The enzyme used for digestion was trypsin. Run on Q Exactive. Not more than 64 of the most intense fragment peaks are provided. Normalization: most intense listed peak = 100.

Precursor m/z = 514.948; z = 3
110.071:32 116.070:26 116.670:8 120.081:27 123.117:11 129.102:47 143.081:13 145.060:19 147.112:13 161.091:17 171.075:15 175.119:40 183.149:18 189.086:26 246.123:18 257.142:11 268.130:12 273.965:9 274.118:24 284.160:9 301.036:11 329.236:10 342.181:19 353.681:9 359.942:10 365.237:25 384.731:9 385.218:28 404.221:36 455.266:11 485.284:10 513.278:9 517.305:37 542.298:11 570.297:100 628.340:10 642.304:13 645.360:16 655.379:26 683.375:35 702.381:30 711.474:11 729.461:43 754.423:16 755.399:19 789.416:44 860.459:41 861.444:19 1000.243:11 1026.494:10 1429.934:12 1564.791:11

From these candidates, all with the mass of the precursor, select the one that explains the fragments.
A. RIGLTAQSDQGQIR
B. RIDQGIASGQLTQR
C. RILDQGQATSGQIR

Option B, RIDQGIASGQLTQR. b and y ions matched: 1 for A, 13 for B and 3 for C.

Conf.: 99%
Assignments:
145.060 → SG internal
175.119 → y1
257.142 → b4^2
385.218 → b3
404.221 → y3
485.284 → a4
513.278 → b4
517.305 → y4
542.298 → a5
570.297 → b5
628.340 → y5-17
645.360 → y5
683.375 → b6
702.381 → y6
754.423 → b7
789.416 → y7
860.459 → y8